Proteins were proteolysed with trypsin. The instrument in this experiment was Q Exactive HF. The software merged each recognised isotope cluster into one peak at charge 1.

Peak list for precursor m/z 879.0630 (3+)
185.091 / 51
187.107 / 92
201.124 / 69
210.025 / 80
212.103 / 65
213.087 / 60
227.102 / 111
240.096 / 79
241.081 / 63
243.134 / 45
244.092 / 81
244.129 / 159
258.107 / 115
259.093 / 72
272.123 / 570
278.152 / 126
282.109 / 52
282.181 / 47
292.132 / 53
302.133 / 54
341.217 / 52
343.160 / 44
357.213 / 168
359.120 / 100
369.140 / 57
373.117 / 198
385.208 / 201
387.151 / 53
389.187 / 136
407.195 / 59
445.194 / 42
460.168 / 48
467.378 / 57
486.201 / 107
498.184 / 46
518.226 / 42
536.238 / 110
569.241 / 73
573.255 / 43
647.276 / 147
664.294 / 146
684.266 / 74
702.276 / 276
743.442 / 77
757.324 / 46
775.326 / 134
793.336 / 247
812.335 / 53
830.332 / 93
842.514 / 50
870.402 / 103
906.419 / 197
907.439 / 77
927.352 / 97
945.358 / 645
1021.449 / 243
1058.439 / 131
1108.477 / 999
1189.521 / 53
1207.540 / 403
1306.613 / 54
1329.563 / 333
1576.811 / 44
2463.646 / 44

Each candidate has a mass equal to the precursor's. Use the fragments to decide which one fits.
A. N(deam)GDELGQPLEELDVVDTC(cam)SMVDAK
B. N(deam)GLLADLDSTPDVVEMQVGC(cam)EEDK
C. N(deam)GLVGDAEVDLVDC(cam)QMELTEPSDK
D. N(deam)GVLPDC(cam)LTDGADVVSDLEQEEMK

Select D (N(deam)GVLPDC(cam)LTDGADVVSDLEQEEMK).

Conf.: 95%
Assigned peaks: y9 = 1108.477; b3 = 272.123; y10 = 1207.540; b13 = 1329.563; internal PDC(cam)LTD = 702.276; y6 = 793.336; y8 = 1021.449; b4 = 385.208; internal PDC(cam) = 373.117; y7 = 906.419; a4 = 357.213; a3 = 244.129; y5-NH3 = 647.276; y5 = 664.294; y3-H2O = 389.187; y6-H2O = 775.326; y2 = 278.152; internal EQ = 258.107; y4 = 536.238; internal LPDC(cam) = 486.201; b8 = 870.402; internal DGAD = 359.120; internal VS = 187.107; internal DGA = 244.092; internal EQ-H2O = 240.096; internal EE = 259.093; internal EE-H2O = 241.081; internal PD = 213.087; y3 = 407.195; internal EQE-H2O = 369.140; y11 = 1306.613; internal VSD = 302.133; internal EQE = 387.151; internal PD-CO = 185.091; b7 = 757.324; internal LE = 243.134; internal GADV = 343.160; y4-H2O = 518.226; internal SDLE = 445.194